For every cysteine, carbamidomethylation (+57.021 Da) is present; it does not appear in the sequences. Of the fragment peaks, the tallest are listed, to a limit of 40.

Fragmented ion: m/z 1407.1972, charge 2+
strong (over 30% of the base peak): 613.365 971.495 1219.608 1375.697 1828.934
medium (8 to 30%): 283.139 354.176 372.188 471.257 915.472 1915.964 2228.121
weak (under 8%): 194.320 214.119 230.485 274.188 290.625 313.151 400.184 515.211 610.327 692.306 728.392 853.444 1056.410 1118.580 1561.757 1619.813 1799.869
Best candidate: (carb)-GISAVDPSQSPLGWGVTFGWDPELVR (confidence 0.85); alternatively anything else (confidence 0.15)
Molecular formula: C128H189N33O39; Calculated monoisotopic mass: 2812.3820 Da; Precursor error: -0.8 ppm; Intensity explained: 86%; Order taken from the database: G1-I2, S3-A4, P7-Q9, P11-W14, G15-V16, T17-F18, G19-W20, P22-L24, V25-R26
Interpreted peaks: 214.119: b2 | 274.188: y2 | 283.139: b3-H2O | 313.151: int(PSQ) | 354.176: b4-H2O | 372.188: b4 | 400.184: int(PSQS) | 471.257: b5 | 613.365: y5 | 728.392: y6 | 971.495: y8 | 1219.608: y10 | 1375.697: y12 | 1828.934: y16 | 1915.964: y17 | 2228.121: y20

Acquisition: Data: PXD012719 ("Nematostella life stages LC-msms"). The specimen is from Nematostella vectensis. Digestion was done with trypsin. Mass spectrometer used: Q Exactive. Multiply charged fragments may be listed at their singly charged m/z, since the data were charge-deconvoluted.